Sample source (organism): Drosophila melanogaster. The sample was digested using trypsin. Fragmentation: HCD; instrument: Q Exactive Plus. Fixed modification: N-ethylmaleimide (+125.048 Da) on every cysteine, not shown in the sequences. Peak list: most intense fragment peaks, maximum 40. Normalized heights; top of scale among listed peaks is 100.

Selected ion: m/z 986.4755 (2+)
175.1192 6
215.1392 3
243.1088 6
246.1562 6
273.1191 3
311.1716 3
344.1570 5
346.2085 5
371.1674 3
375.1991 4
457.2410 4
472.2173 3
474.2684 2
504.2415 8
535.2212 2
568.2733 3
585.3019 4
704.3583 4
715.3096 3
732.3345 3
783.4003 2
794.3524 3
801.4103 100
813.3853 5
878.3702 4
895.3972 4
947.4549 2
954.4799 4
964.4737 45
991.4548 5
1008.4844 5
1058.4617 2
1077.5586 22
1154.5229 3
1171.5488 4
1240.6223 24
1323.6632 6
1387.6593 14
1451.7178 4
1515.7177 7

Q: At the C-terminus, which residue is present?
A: Residue: arginine (R).

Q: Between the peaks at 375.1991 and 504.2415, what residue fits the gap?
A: The step is 129.0424; glutamate (E) has residue mass 129.0426 and matches it.

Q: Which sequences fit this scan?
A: ITNQQM(ox)YLYPSIEEAR
ID confidence: 99%

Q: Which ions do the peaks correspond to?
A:
801.4103	y(7)
964.4737	y(8)
1240.6223	y(10)
1077.5586	y(9)
1387.6593	y(11)
504.2415	y(4)
1515.7177	y(12)
1323.6632	y(11)-CH4SO
246.1562	y(2)
243.1088	int NQ
175.1192	y(1)
991.4548	b(8)-NH3
813.3853	y(13)-H2O++
344.1570	int TNQ
1008.4844	b(8)
1171.5488	b(9)
878.3702	b(7)-NH3
457.2410	b(4)
895.3972	b(7)
375.1991	y(3)
1451.7178	y(12)-CH4SO
954.4799	precursor-CH4SO++
704.3583	y(6)
585.3019	b(5)
215.1392	b(2)
1154.5229	b(9)-NH3
472.2173	int TNQQ
715.3096	b(6)-NH3
311.1716	b(3)-H2O
371.1674	int NQQ
568.2733	b(5)-NH3
732.3345	b(6)
783.4003	y(7)-H2O
947.4549	y(8)-NH3

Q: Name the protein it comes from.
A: Dynein heavy chain, cytoplasmic (Dhc64C, P37276), residues 958 to 973.